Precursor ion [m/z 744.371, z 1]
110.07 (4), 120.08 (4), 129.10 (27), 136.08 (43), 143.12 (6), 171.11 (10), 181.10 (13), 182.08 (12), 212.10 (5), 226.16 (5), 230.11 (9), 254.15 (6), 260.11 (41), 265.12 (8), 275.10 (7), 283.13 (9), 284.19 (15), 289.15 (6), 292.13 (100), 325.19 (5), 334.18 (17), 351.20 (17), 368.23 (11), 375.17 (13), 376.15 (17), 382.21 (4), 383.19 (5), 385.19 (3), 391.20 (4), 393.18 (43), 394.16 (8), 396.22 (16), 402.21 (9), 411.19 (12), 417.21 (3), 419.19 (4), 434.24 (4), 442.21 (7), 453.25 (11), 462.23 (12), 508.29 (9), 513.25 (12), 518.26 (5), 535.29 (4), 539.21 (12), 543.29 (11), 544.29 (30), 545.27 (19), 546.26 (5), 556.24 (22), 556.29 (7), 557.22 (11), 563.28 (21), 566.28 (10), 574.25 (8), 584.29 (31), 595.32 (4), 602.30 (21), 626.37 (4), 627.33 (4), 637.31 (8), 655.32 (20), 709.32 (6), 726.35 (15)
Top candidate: AAGPVGMAA [more likely than not, 80%]; or AGPVGMAAA [less likely, 20%]
More than one sequence is compatible with the scan.
Observed mass: 743.364 Da
What each peak is under the best match:
| m/z | ion |
|---|---|
| 292.13 | y(3) +MAA |
| 545.27 | y(6) +PVG |
| 602.30 | y(7) +G |
| 396.22 | b(5) |
| 453.25 | b(6) +G |
| 584.29 | b(7) +M |
| 655.32 | b(8) +A |
| 566.28 | b(7)-H2O |
| 637.31 | b(8)-H2O |
| 368.23 | a(5) |
| 556.29 | a(7) |
| 627.33 | a(8) |
| 254.15 | internal GPV |
| 325.19 | internal AGPV |
| 385.19 | internal PVGM |

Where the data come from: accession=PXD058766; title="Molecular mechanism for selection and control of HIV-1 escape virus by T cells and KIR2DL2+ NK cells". The study's record names Homo sapiens and Human immunodeficiency virus 1. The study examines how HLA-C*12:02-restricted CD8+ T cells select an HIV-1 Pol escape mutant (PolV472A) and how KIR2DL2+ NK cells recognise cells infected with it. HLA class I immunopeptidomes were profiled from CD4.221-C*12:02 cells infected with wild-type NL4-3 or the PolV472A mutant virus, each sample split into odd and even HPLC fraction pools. Take into account that no protease digestion was applied to these peptides. Instrument for these spectra: Q Exactive HF.